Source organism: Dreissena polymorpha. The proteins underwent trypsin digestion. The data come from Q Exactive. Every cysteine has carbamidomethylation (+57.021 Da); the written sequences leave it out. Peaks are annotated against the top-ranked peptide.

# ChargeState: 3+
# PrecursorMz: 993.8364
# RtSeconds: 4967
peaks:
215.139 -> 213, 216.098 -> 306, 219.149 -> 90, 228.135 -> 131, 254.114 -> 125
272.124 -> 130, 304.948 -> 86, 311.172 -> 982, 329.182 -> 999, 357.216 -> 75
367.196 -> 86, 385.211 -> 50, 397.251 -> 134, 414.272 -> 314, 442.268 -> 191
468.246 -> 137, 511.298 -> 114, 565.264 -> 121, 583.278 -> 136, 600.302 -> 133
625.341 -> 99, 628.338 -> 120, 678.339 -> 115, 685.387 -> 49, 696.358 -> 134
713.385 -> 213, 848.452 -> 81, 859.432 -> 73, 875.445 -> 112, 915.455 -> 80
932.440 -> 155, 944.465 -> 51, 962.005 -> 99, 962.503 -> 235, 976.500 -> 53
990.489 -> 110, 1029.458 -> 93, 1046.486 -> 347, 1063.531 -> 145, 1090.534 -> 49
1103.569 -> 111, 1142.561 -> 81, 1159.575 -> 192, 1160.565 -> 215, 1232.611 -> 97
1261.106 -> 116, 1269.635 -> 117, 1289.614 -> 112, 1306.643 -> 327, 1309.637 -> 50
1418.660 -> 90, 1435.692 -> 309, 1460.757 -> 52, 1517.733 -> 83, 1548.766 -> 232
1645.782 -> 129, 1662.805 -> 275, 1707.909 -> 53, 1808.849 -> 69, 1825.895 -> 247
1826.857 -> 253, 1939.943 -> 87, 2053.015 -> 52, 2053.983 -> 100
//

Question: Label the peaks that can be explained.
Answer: b2 215.139, internal TN 216.098, internal NI 228.135, internal PSS-18 254.114, internal PSS 272.124, b3-18 311.172, b3 329.182, internal IPSS 385.211, y3 397.251, a4 414.272, b4 442.268, y4 511.298, internal PSSLTN 600.302, y5 625.341, a7 685.387, b7-17 696.358, b7 713.385, y7 932.440, y8-17 1029.458, y8 1046.486, y9-17 1142.561, y9 1159.575, y21-17^2 1261.106, y21^2 1269.635, y10-17 1289.614, y10 1306.643, y11-17 1418.660, y11 1435.692, y12 1548.766, y13-17 1645.782, y13 1662.805, y14-17 1808.849, y14 1825.895, y16 2053.015

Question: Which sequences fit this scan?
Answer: ITNIPSSLTNLYNLEFLNCFNNHIK
Match confidence: 99%
Other candidates: none

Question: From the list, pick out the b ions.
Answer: b2, b3, b4 and b7.

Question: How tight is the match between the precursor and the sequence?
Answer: Referenced to the computed m/z of 993.8393, the error is -2.9 ppm.

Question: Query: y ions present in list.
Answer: y3, y4, y5, y7, y8, y9, y10, y11, y12, y13, y14, y16 and y21.

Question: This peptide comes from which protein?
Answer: Disease resistance R13L4/SHOC-2-like LRR domain-containing protein (DPMN_075627, A0A9D4BF28), residues 51 to 75.